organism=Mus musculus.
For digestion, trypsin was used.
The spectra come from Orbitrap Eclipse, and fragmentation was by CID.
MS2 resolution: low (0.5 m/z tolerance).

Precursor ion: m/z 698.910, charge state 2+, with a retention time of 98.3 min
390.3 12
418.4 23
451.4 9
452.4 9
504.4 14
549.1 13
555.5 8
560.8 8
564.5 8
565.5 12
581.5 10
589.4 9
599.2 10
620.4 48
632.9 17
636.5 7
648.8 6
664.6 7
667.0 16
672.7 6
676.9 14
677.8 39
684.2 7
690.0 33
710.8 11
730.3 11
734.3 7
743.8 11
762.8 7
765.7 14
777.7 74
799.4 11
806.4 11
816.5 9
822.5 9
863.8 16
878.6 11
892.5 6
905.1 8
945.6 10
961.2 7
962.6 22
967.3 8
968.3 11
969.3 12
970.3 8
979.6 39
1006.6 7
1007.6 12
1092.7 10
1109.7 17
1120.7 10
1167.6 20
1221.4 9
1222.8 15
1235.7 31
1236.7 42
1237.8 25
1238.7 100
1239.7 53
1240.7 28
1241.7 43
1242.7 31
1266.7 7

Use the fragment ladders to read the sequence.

The 2+ precursor ion, m/z 698.910, has neutral mass 1395.805 Da.

y series, C-terminal residue first, counted from water plus a proton (19.018):
y ion 777.7: +758.7 = residues left unassigned
y ion 892.5: +114.8 = D
y ion 979.6: +87.1 = S
Gap between the last y ion and the whole peptide (MH+): 417.2 = L/I with the terminal +304.21

Stepping through the b ions from the N-terminus, beginning from a proton (1.007):
b1 418.4: +417.4 = L/I with the terminal +304.21
b3 620.4: +202.0 = a gap consistent with A + M, or D + S, or T + T
b ion 806.4: +186.0 = a gap consistent with W, or A + D, or E + G, or S + V
b ion 962.6: +156.2 = a gap consistent with R, or G + V
b ion 1109.7: +147.1 = F
b ion 1222.8: +113.1 = L/I
From the last b ion to the whole peptide (MH+, less water): 156.0 = R

Together the steps give [TMTpro]-LSD[gap 186.0][gap 156.2]FLR, with each open stretch written as its mass. Leu and Ile weigh the same, so both are written L.

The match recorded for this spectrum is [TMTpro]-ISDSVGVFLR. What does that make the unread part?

186.0 Da is SV, whose residues add up to 186.100.
156.2 Da is GV, whose residues add up to 156.090.
Its calculated mass is 1395.805 Da, and the precursor gives 1395.805.

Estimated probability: 99%
Marked peaks: 390.3 a1, 418.4 b1, 620.4 b3, 690.0 precursor-H2O++, 777.7 y7, 806.4 b5, 892.5 y8, 962.6 b7, 979.6 y9, 1109.7 b8, 1222.8 b9